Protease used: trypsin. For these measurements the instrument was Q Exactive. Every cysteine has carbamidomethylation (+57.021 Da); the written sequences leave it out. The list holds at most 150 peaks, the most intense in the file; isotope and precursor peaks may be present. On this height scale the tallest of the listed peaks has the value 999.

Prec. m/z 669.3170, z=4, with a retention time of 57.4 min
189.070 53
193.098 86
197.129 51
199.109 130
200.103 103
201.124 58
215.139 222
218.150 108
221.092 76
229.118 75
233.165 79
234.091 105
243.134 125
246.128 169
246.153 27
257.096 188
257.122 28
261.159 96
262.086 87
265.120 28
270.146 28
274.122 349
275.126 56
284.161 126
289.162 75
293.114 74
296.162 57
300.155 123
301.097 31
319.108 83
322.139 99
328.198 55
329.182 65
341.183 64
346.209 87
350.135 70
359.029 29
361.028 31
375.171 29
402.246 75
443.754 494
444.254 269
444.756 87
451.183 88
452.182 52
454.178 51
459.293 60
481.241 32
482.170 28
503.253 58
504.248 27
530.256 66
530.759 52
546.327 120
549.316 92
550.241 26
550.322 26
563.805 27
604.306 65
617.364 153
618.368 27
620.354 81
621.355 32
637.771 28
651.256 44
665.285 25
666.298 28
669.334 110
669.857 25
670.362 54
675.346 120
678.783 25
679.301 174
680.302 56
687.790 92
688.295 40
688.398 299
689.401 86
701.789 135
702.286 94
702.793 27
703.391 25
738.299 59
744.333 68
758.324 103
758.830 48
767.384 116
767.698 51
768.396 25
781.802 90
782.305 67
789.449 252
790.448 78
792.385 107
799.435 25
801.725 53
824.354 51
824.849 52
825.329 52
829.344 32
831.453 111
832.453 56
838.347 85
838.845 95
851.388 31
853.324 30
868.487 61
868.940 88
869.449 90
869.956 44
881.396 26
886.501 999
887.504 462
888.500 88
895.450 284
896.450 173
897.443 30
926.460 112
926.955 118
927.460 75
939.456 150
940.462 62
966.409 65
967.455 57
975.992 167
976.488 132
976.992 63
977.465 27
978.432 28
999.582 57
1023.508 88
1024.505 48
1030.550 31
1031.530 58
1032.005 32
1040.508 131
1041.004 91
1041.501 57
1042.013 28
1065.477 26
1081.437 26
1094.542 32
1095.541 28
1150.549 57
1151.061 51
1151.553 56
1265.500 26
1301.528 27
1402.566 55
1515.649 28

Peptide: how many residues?
24 amino acid residues.

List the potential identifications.
* ICTGYEVDGQHYDHLPTAASLQAK [99%]

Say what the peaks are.
218.150 y2+ | 346.209 y3+ | 459.293 y4+ | 546.327 y5+ | 617.364 y6+ | 688.398 y7+ | 789.449 y8+ | 886.501 y9+ | 443.754 y9++ | 999.582 y10+ | 868.940 y16++ | 926.460 y17++ | 975.992 y18++ | 1040.508 y19++ | 1150.549 y21++ | 274.122 b2+ | 375.171 b3+ | 838.347 b14++ | 201.124 y2-NH3+ | 328.198 y3-H2O+ | 329.182 y3-NH3+ | 868.487 y9-H2O+ | 1032.005 y19-NH3++ | 829.344 b14-H2O++ | 246.128 a2+ | 193.098 internal GY-CO | 199.109 internal PT | 200.103 internal QA | 221.092 internal GY | 229.118 internal EV | 234.091 internal CT-CO | 262.086 internal CT | 265.120 internal YE-CO | 270.146 internal PTA | 293.114 internal YE | 301.097 internal CTG-H2O | 319.108 internal CTG | 322.139 internal TGY | 341.183 internal PTAA | 350.135 internal GYE | 451.183 internal TGYE | 482.170 internal CTGY | 275.126 b2+ isotope | 444.254 y9++ isotope | 444.756 y9++ 2nd isotope | 452.182 internal TGYE isotope | 618.368 y6+ isotope | 689.401 y7+ isotope | 790.448 y8+ isotope | 838.845 b14++ isotope | 869.449 y16++ isotope | 869.956 y16++ 2nd isotope | 887.504 y9+ isotope | 888.500 y9+ 2nd isotope | 926.955 y17++ isotope | 927.460 y17++ 2nd isotope | 976.488 y18++ isotope | 976.992 y18++ 2nd isotope | 1041.004 y19++ isotope | 1041.501 y19++ 2nd isotope
Probable co-eluting peptide: ELAQGAM[Oxidation]AFLNR, charge 2, m/z 668.84; its peaks: 243.134 b2+ | 289.162 y2+ | 402.246 y3+ | 549.316 y4+ | 620.354 y5+ | 767.384 y6+ | 895.450 y8+ | 1023.508 y9+ | 1094.542 y10+